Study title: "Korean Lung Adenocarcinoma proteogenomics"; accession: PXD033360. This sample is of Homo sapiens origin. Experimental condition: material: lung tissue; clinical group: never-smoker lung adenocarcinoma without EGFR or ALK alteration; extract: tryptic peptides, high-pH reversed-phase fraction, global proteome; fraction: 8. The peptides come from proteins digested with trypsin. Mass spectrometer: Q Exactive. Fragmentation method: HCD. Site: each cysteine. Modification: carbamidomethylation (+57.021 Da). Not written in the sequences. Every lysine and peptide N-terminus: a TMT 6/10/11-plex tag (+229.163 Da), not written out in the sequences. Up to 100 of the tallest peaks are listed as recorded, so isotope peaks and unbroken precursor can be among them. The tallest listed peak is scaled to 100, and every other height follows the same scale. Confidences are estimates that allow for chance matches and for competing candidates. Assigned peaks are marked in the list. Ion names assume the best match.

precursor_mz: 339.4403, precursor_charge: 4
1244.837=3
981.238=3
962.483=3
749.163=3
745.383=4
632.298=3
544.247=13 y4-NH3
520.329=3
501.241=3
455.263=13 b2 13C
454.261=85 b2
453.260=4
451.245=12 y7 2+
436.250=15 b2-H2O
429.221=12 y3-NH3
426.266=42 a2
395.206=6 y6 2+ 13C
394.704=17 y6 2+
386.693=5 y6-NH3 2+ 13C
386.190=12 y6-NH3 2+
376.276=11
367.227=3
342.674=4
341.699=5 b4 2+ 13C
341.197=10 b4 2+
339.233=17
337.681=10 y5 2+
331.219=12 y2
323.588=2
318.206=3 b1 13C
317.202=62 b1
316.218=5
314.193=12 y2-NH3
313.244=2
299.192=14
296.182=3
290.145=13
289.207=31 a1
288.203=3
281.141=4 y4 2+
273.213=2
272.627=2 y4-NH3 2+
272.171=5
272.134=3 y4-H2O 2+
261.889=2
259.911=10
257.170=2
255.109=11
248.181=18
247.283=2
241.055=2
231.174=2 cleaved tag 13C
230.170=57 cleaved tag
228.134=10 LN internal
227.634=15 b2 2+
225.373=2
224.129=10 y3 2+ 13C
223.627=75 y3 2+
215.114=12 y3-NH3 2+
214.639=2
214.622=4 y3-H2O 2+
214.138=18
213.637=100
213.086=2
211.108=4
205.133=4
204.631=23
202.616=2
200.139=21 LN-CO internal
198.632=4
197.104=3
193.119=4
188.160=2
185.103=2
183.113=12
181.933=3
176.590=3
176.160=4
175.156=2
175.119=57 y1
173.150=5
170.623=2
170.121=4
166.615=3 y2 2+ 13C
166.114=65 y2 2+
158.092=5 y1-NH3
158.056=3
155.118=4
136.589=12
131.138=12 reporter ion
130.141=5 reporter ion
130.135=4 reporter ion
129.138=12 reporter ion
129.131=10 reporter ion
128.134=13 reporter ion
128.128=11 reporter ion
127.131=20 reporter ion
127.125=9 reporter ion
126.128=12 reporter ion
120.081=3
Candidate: SHLNLDDRR
Estimated confidence: near certain, 99%
PTMs: only the fixed ones
Error: +0.4 ppm
Bonds covered: 8 of 8
Protein's organism: Homo sapiens
Neutral mass: 1353.732 Da
Order not shown by the fragments: none